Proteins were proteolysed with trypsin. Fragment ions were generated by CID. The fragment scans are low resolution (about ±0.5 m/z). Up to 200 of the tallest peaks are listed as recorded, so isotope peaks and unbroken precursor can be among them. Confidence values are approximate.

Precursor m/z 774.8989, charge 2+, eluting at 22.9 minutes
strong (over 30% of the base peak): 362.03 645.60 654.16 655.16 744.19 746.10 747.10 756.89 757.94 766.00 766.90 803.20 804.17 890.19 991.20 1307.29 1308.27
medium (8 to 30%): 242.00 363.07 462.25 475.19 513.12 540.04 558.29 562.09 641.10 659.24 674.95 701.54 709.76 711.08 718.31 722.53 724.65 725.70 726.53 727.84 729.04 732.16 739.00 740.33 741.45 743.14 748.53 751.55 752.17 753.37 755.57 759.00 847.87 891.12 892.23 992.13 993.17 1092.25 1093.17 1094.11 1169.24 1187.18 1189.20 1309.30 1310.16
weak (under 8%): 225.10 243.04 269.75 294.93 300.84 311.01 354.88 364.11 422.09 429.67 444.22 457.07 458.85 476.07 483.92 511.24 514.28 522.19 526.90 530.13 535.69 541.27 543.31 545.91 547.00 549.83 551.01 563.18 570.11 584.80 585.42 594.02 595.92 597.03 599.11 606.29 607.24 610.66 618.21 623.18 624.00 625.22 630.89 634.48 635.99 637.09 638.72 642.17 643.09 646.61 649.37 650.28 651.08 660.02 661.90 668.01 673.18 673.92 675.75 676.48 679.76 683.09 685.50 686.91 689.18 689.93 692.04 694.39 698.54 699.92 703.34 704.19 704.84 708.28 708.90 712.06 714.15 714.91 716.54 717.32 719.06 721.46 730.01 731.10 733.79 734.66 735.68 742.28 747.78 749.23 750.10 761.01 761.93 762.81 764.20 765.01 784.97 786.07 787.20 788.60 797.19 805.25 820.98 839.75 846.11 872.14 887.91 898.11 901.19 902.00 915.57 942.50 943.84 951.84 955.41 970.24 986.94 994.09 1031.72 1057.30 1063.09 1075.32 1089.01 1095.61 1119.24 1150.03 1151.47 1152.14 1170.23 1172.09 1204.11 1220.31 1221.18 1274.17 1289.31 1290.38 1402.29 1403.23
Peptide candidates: {"IQSQTTSGPSSISQK": "99%"}
Precursor error: +2.7 ppm
Intensity explained: 32%
Bond coverage: 9 of 14
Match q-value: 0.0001
Neutral mass: 1547.783 Da
Order taken from the database: S3-Q4, G8-S10, S13-K15
Labelled peaks: 242.00 is b2; 311.01 is b3-H2O; 362.03 is y3; 363.07 is y3 iso1; 475.19 is y4; 476.07 is y4 iso1; 540.04 is b5-H2O; 558.29 is b5; 562.09 is y5; 563.18 is y5 iso1; 641.10 is b6-H2O; 654.16 is y13²⁺; 659.24 is b6; 718.31 is y14²⁺; 746.10 is y7 or b7; 766.00 is parent-H2O²⁺; 803.20 is y8; 890.19 is y9; 891.12 is y9 iso1; 970.24 is b10-NH3; 991.20 is y10; 992.13 is y10 iso1; 1092.25 is y11; 1093.17 is y11 iso1; 1169.24 is b12-H2O; 1187.18 is b12; 1307.29 is y13; 1308.27 is y13 iso1